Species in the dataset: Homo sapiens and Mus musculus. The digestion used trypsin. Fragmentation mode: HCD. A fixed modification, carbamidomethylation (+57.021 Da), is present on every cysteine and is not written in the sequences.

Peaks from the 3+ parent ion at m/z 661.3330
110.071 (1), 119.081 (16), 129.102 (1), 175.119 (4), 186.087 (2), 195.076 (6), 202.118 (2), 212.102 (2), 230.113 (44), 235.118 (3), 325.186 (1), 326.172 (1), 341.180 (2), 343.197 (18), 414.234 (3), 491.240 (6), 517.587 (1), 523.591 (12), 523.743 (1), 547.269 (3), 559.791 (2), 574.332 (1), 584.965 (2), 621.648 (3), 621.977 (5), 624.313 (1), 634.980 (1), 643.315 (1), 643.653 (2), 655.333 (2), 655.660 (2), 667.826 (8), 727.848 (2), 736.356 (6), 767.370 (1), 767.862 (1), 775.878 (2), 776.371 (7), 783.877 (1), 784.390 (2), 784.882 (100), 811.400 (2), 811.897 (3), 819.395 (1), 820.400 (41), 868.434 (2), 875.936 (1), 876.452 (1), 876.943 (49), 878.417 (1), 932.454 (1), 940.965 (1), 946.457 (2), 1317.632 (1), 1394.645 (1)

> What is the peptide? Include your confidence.
TQLAPHSEQMRESLAQR
Posterior probability: 0.99

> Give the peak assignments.
y13^2 784.882, y15^2 876.943, b2 230.113, y14^2 820.400, b3 343.197, y11^2 667.826, y13-NH3^2 776.371, y12^2 736.356, y1 175.119, int. PH 235.118, y14^3 547.269, b4 414.234, y14-H2O^2 iso1 811.897, y15-NH3^2 868.434, y13-H2O^2 775.878, y15^3 584.965, a2 202.118, parent-NH3^3 655.660, b2-H2O 212.102, y9^2 559.791, y12-NH3^2 727.848, parent-H2O^3 655.333, y14-H2O^2 811.400, y10^2 624.313, b3-H2O 325.186, y16-NH3^2 932.454, y5 574.332, y16^2 940.965, b3-NH3 326.172, imm(H) 110.071